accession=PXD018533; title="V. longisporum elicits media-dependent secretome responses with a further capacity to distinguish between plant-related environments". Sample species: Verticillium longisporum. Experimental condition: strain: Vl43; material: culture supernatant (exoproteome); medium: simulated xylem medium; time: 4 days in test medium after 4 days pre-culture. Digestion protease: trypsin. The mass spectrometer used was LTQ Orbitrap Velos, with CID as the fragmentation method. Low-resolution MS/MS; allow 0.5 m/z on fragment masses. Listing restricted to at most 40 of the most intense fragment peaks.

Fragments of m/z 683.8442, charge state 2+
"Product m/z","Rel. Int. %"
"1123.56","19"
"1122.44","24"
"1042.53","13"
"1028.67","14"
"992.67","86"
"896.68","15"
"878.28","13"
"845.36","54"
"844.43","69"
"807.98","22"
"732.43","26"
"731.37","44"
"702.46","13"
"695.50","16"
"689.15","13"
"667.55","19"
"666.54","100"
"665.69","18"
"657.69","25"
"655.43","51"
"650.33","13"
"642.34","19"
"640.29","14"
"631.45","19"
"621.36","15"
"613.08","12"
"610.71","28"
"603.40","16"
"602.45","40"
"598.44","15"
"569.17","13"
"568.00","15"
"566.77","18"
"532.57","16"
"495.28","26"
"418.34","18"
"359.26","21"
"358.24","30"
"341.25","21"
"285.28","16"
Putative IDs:
- FPMFLEAINER, 0.99
Mods: none; Elemental formula: C63H95N15O17S; Calculated monoisotopic mass: 1365.6751 Da; Mass error: -0.9 ppm; Bond coverage: 5 of 10; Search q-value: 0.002; Order taken from the database: F1-P2, M3-F4, A7-I8, N9-R11
Matched peaks: {"b3-H2O": 358.24, "y3": 418.34, "a4": 495.28, "y5": 602.45, "y5 isotope": 603.40, "y6": 731.37, "y6 isotope": 732.43, "y7": 844.43, "y9": 1122.44, "y9 isotope": 1123.56}